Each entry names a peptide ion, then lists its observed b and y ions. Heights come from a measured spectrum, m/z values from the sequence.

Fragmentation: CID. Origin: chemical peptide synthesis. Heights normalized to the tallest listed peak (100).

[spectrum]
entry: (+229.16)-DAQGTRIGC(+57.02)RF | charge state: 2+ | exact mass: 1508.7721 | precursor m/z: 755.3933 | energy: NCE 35
|m/z|norm. int.|Ion|
|:---|:---|:---|
|322.187|2|y2+|
|345.197|13|b1+|
|416.234|2|b2+|
|514.788|2|b8++|
|539.240|3|y4+|
|544.293|3|b3+|
|547.780|1|y9++|
|583.298|100|y10++|
|594.803|3|b9++|
|601.314|2|b4+|
|652.324|69|y5+|
|672.854|44|b10++|
|702.362|9|b5+|
|858.463|3|b6+|
|1028.569|1|b8+|
|1165.589|8|y10+|
|1188.599|1|b9+|

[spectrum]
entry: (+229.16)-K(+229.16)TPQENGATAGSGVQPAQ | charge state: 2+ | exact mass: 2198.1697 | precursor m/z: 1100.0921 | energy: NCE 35
|m/z|norm. int.|Ion|
|:---|:---|:---|
|315.166|2|y3+|
|443.225|2|y4+|
|587.428|5|b1+|
|688.476|5|b2+|
|693.393|2|b9++|
|728.912|5|b10++|
|743.368|3|y8+|
|757.422|4|b11++|
|800.938|7|b12++|
|814.405|1|y9+|
|829.449|11|b13++|
|878.983|25|b14++|
|913.587|3|b4+|
|915.453|2|y10+|
|943.013|100|b15++|
|991.539|1|b16++|
|1027.058|31|b17++|
|1042.630|5|b5+|
|1043.512|4|y12+|
|1156.673|5|b6+|
|1157.555|4|y13+|
|1213.694|2|b7+|
|1284.731|7|b8+|
|1286.597|3|y14+|
|1385.779|4|b9+|
|1456.816|8|b10+|
|1511.708|3|y16+|
|1513.838|3|b11+|
|1600.870|3|b12+|
|1756.959|7|b14+|
|1885.018|7|b15+|

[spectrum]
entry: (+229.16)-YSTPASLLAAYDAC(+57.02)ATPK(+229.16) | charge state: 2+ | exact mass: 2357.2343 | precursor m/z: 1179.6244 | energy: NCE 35
|m/z|norm. int.|Ion|
|:---|:---|:---|
|376.276|12|y1+|
|393.234|12|b1+|
|473.328|100|y2+|
|480.266|19|b2+|
|574.376|13|y3+|
|581.313|28|b3+|
|645.413|13|y4+|
|648.826|3|y10++|
|678.366|3|b4+|
|705.368|2|y11++|
|749.403|19|b5+|
|761.910|3|y12++|
|805.444|24|y5+|
|836.435|28|b6+|
|840.945|3|y14++|
|876.481|94|y6+|
|949.519|41|b7+|
|991.508|32|y7+|
|1062.603|65|b8+|
|1133.640|67|b9+|
|1154.571|39|y8+|
|1204.677|36|b10+|
|1225.608|40|y9+|
|1296.646|35|y10+|
|1367.741|23|b11+|
|1409.730|21|y11+|
|1482.768|65|b12+|
|1522.814|11|y12+|
|1553.805|13|b13+|
|1609.846|13|y13+|
|1680.883|2|y14+|
|1713.836|8|b14+|
|1777.936|44|y15+|
|1784.873|10|b15+|
|1878.983|4|y16+|
|1885.920|38|b16+|
|1966.015|7|y17+|

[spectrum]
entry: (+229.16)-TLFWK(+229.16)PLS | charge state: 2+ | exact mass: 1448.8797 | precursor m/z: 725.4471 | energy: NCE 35
|m/z|norm. int.|Ion|
|:---|:---|:---|
|316.187|1|y3+|
|331.218|8|b1+|
|444.302|10|b2+|
|567.857|100|b5++|
|591.370|16|b3+|
|616.384|5|b6++|
|673.445|58|y4+|
|777.450|8|b4+|
|859.524|13|y5+|
|1006.592|12|y6+|
|1119.676|7|y7+|
|1134.708|6|b5+|

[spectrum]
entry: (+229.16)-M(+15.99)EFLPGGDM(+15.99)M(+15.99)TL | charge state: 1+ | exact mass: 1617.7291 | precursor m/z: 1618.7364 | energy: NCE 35
|m/z|norm. int.|Ion|
|:---|:---|:---|
|506.248|4|b2+|
|527.220|1|y4+|
|653.317|17|b3+|
|766.401|87|b4+|
|853.343|92|y8+|
|863.453|4|b5+|
|920.475|6|b6+|
|966.427|14|y9+|
|977.496|8|b7+|
|1092.523|100|b8+|
|1113.495|4|y10+|
|1239.559|8|b9+|
|1242.538|3|y11+|
|1386.594|8|b10+|
|1487.642|14|b11+|

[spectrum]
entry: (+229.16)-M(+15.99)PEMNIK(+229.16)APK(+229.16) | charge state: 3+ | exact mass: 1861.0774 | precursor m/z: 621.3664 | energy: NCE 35
|m/z|norm. int.|Ion|
|:---|:---|:---|
|473.328|29|y2+|
|630.399|14|y7++|
|695.385|29|b8++|
|743.912|100|b9++|

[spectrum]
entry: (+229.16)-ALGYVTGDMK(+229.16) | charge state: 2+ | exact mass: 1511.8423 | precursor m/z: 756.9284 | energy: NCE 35
|m/z|norm. int.|Ion|
|:---|:---|:---|
|301.207|12|b1+|
|376.276|10|y1+|
|414.291|13|b2+|
|471.313|11|b3+|
|507.316|100|y2+|
|606.828|6|y9++|
|622.343|6|y3+|
|634.376|25|b4+|
|679.365|20|y4+|
|733.445|26|b5+|
|780.412|26|y5+|
|834.492|10|b6+|
|879.481|21|y6+|
|891.514|1|b7+|
|1006.541|68|b8+|
|1042.544|7|y7+|
|1099.566|18|y8+|
|1137.581|3|b9+|
|1212.650|15|y9+|

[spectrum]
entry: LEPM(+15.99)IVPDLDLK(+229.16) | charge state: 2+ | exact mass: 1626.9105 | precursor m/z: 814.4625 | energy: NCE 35
|m/z|norm. int.|Ion|
|:---|:---|:---|
|376.276|4|y1+|
|489.360|2|y2+|
|600.306|3|b5+|
|604.387|2|y3+|
|693.399|100|y10++|
|699.375|21|b6+|
|717.471|1|y4+|
|757.921|1|y11++|
|796.427|6|b7+|
|929.551|35|y6+|
|1024.538|1|b9+|
|1028.619|7|y7+|
|1139.565|1|b10+|
|1141.703|2|y8+|
|1252.649|1|b11+|

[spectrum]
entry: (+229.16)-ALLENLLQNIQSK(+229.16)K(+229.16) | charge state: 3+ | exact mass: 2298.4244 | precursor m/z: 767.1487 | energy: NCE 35
|m/z|norm. int.|Ion|
|:---|:---|:---|
|301.207|9|b1+|
|376.276|85|y1+|
|410.786|100|y3++|
|414.291|16|b2+|
|474.816|15|y4++|
|527.375|9|b3+|
|531.358|9|y5++|
|588.379|24|y6++|
|652.409|29|y7++|
|656.418|25|b4+|
|708.951|12|y8++|
|733.534|19|y2+|
|770.461|13|b5+|
|820.566|17|y3+|
|822.514|19|y10++|
|883.545|33|b6+|
|887.035|16|y11++|
|943.577|23|y12++|
|948.624|32|y4+|
|962.585|16|b13++|
|996.629|24|b7+|
|1000.119|17|y13++|
|1061.708|11|y5+|
|1124.688|44|b8+|
|1175.751|13|y6+|
|1238.731|5|b9+|
|1303.810|11|y7+|
|1351.815|1|b10+|

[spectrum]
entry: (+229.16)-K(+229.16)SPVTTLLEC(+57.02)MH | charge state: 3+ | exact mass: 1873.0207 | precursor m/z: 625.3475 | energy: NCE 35
|m/z|norm. int.|Ion|
|:---|:---|:---|
|287.117|4|y2+|
|294.218|2|b1++|
|337.734|3|b2++|
|345.141|2|y5++|
|386.260|2|b3++|
|435.794|7|b4++|
|447.148|7|y3+|
|486.318|7|b5++|
|502.731|2|y8++|
|536.842|23|b6++|
|552.265|11|y9++|
|576.190|4|y4+|
|587.428|18|b1+|
|593.384|64|b7++|
|600.791|7|y10++|
|649.926|29|b8++|
|674.460|4|b2+|
|689.275|5|y5+|
|714.447|85|b9++|
|771.513|6|b3+|
|794.463|100|b10++|
|802.359|5|y6+|
|859.983|41|b11++|
|870.581|2|b4+|
|903.406|2|y7+|
|971.629|1|b5+|
|1004.454|3|y8+|
|1072.677|1|b6+|
|1185.761|2|b7+|
|1200.575|2|y10+|
|1298.845|1|b8+|

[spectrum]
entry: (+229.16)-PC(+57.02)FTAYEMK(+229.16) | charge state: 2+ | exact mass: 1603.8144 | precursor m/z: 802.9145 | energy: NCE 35
|m/z|norm. int.|Ion|
|:---|:---|:---|
|327.223|1|b1+|
|376.276|72|y1+|
|400.215|3|y4++|
|486.257|3|y6++|
|487.254|35|b2+|
|507.316|100|y2+|
|559.791|3|y7++|
|634.322|40|b3+|
|636.359|41|y3+|
|639.807|3|y8++|
|735.370|59|b4+|
|806.407|24|b5+|
|870.459|61|y5+|
|969.470|44|b6+|
|971.507|65|y6+|
|1098.513|100|b7+|
|1118.575|36|y7+|
|1229.553|44|b8+|
|1278.606|16|y8+|

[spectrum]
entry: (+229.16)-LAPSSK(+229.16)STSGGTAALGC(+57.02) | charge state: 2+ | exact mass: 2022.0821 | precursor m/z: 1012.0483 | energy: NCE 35
|m/z|norm. int.|Ion|
|:---|:---|:---|
|343.254|7|b1+|
|414.291|12|b2+|
|598.376|1|b4+|
|615.877|2|b8++|
|659.393|3|b9++|
|685.408|1|b5+|
|687.903|3|b10++|
|716.414|6|b11++|
|766.938|13|b12++|
|793.351|9|y9+|
|802.456|50|b13++|
|805.406|2|y15++|
|837.975|100|b14++|
|840.925|2|y16++|
|894.399|42|y10+|
|923.028|34|b16++|
|981.431|3|y11+|
|1042.666|3|b6+|
|1129.698|2|b7+|
|1230.746|3|b8+|
|1317.778|3|b9+|
|1338.688|2|y12+|
|1374.799|4|b10+|
|1425.720|1|y13+|
|1431.821|3|b11+|
|1532.868|1|b12+|
|1603.906|2|b13+|
|1609.805|15|y15+|
|1674.943|1|b14+|
|1680.842|6|y16+|

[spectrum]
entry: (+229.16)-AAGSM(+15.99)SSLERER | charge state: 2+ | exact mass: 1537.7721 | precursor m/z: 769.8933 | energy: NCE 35
|m/z|norm. int.|Ion|
|:---|:---|:---|
|301.207|20|b1+|
|304.162|20|y2+|
|372.244|20|b2+|
|429.266|10|b3+|
|460.263|70|y3+|
|516.298|20|b4+|
|584.275|20|y10++|
|618.316|10|b10++|
|682.838|100|b11++|
|702.389|20|y5+|
|750.365|10|b6+|
|789.421|10|y6+|
|876.453|20|y7+|
|1079.524|70|b9+|
|1364.668|60|b11+|

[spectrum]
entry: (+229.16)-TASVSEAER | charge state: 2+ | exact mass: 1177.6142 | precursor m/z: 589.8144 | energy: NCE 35
|m/z|norm. int.|Ion|
|:---|:---|:---|
|175.119|22|y1+|
|304.162|5|y2+|
|331.218|19|b1+|
|345.674|5|y6++|
|375.199|71|y3+|
|402.255|19|b2+|
|489.287|90|b3+|
|504.241|5|y4+|
|675.387|27|b5+|
|690.342|12|y6+|
|777.374|31|y7+|
|804.430|100|b6+|
|848.411|46|y8+|
|875.467|41|b7+|
|1004.510|78|b8+|